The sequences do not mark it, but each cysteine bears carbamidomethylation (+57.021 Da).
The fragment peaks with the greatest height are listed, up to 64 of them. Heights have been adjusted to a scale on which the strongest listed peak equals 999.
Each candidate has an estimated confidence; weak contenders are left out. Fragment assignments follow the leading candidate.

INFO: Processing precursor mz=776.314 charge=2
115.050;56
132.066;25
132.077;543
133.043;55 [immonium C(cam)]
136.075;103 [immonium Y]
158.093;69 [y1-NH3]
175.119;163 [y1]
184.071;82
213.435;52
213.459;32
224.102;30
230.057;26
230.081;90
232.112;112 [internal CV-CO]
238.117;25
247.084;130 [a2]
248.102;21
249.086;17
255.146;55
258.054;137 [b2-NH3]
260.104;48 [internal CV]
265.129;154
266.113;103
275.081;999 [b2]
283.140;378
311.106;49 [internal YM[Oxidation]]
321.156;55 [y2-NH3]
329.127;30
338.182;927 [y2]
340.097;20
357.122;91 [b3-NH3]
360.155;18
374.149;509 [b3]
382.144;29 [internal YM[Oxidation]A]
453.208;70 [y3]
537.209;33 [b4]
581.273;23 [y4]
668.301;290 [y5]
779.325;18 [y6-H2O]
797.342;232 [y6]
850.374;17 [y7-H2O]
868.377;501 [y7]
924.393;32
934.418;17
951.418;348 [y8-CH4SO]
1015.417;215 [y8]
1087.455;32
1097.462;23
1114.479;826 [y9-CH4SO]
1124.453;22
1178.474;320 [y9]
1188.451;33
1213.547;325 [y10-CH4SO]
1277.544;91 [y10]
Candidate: NCVYM[Oxidation]AESQDYR - almost certain
Modified residues: oxidation on M5
Elemental formula: C63H94N18O24S2
Theoretical neutral mass: 1550.6130 Da
Intensity explained: 78%
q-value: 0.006
Source protein: C-type lectin domain-containing protein (DPMN_099167, A0A9D4R663)
Taxon: Dreissena polymorpha
Neutral mass: 1550.613 Da
Order taken from the database: N1-C2

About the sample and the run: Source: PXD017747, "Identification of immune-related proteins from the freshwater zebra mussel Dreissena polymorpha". Species of origin: Dreissena polymorpha. Enzymatic digestion was performed using trypsin. Run on Q Exactive HF.